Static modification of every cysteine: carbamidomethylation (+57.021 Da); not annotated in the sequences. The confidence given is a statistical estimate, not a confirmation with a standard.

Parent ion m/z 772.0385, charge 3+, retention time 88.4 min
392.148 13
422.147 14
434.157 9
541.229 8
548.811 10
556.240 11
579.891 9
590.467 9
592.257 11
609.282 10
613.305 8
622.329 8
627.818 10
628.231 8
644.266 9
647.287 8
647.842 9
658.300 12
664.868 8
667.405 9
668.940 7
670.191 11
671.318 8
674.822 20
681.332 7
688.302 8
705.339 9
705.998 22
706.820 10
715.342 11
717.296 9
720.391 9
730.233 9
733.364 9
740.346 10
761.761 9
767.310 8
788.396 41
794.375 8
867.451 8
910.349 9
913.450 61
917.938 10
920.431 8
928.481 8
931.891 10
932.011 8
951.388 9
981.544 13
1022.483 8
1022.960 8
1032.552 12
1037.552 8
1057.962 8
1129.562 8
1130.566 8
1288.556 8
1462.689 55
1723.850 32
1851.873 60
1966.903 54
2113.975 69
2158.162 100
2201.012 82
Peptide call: LSFDEFLNCFKPGFNPPER
Assignment confidence: 99%
PTMs: only the fixed ones
Molecular formula: C107H152N26O30S
Monoisotopic mass: 2313.0888 Da
Precursor error: +2.1 ppm
Share of listed intensity explained: 44%
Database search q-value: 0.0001
Observed mass: 2313.094 Da
Residues the ladder does not order: C9-K11, P12-R19
Assignments:
  422.15 internal-NCF
  592.26 b5
  674.82 y11++
  788.40 y13++
  913.45 y8
  917.94 y15-NH3++
  1462.69 y12
  1851.87 y15
  1966.90 y16
  2113.98 y17
  2201.01 y18

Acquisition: Enzymatic digestion was performed using trypsin. The peptides were measured on timsTOF Pro.